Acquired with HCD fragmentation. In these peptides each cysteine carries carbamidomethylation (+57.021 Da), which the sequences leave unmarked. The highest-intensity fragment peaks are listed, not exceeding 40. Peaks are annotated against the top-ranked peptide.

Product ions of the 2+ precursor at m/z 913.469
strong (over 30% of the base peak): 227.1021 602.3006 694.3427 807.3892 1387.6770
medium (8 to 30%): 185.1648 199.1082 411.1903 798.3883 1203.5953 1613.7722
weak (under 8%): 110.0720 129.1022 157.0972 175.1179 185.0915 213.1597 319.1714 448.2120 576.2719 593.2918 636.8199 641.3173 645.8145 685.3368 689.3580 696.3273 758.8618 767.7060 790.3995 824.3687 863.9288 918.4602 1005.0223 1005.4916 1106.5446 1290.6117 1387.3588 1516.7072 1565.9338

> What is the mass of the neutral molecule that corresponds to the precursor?
The neutral mass is 1824.923 Da, from (m/z − 1.00728) × 2.

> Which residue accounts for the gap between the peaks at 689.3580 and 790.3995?
Delta = 101.0415; match: threonine (T) (residue mass 101.0477).

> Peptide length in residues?
The peptide has 17 residues.

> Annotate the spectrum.
807.3892 is y15++, 694.3427 is y13++, 1387.6770 is y13+, 602.3006 is y11++, 227.1021 is int. PE, 1203.5953 is y11+, 1613.7722 is y15+, 199.1082 is int. PT, 798.3883 is y15-H2O++, 185.1648 is a2+, 790.3995 is y7+, 1005.4916 is y9+, 863.9288 is y16++, 685.3368 is y13-H2O++, 645.8145 is y12++, 185.0915 is int. PS, 1106.5446 is y10+, 689.3580 is y6+, 576.2719 is y5+, 918.4602 is y8+, 213.1597 is b2+, 157.0972 is int. PS-CO, 319.1714 is y3+, 1290.6117 is y12+, 758.8618 is y14++, 593.2918 is y11-H2O++, 1516.7072 is y14+, 448.2120 is y4+, 175.1179 is y1+

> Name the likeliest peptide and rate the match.
VIPEPSPTSQTIQEGSR
Estimated probability: 0.99
Other contenders: none in contention

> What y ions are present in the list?
y1, y3, y4, y5, y6, y7, y8, y9, y10, y11, y12, y13, y14, y15 and y16.

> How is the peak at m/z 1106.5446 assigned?
That peak, m/z 1106.5446, is y10+: the last 10 residues (TSQTIQEGSR), charge 1+.